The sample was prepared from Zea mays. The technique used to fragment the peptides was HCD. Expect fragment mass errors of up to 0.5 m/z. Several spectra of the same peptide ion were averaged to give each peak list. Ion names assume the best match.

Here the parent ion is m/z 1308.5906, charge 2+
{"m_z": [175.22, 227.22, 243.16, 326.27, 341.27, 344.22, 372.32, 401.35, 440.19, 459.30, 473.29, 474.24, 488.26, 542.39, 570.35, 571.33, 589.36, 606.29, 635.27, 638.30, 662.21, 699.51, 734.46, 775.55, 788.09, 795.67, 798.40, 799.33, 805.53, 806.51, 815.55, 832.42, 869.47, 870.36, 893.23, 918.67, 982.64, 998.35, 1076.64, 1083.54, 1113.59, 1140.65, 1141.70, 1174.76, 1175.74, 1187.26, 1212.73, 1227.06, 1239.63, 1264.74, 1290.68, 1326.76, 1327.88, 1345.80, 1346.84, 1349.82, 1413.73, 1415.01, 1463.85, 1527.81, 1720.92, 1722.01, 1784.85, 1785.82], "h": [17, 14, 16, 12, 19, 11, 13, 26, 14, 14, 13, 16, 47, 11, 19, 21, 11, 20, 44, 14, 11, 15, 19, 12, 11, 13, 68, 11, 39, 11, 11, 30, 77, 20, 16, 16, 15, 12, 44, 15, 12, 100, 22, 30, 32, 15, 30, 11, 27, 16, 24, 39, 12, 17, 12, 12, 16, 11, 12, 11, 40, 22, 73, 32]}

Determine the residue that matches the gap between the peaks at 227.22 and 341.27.
The separation is 114.05, consistent with asparagine (N) at residue mass 114.04.

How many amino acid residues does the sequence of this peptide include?
Residues: 23.

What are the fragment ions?
175.22 -> y(1), 227.22 -> b(2), 341.27 -> b(3), 401.35 -> y(3), 488.26 -> y(4), 542.39 -> a(5), 570.35 -> b(5), 635.27 -> y(5), 699.51 -> b(6)-H2O, 798.40 -> y(6), 799.33 -> y(6) 13C, 815.55 -> b(7)-NH3, 832.42 -> b(7), 869.47 -> y(7), 870.36 -> y(7) 13C, 893.23 -> y(16)²⁺, 982.64 -> y(8), 1083.54 -> y(9), 1140.65 -> y(10), 1141.70 -> y(10) 13C, 1239.63 -> y(11), 1290.68 -> b(11), 1326.76 -> y(12), 1327.88 -> y(12) 13C, 1413.73 -> y(13), 1527.81 -> y(14), 1784.85 -> y(16), 1785.82 -> y(16) 13C

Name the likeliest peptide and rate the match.
ILNQTM[Oxidation]DPC[Carbamidomethyl]NSSVGTIAYM[Oxidation]SPER - very strong

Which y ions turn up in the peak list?
y1, y3, y4, y5, y6, y7, y8, y9, y10, y11, y12, y13, y14 and y16.

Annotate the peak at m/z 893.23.
The ion observed at m/z 893.23 is y(16)²⁺. It represents the last 16 residues (PCNSSVGTIAYMSPER), charge 2+.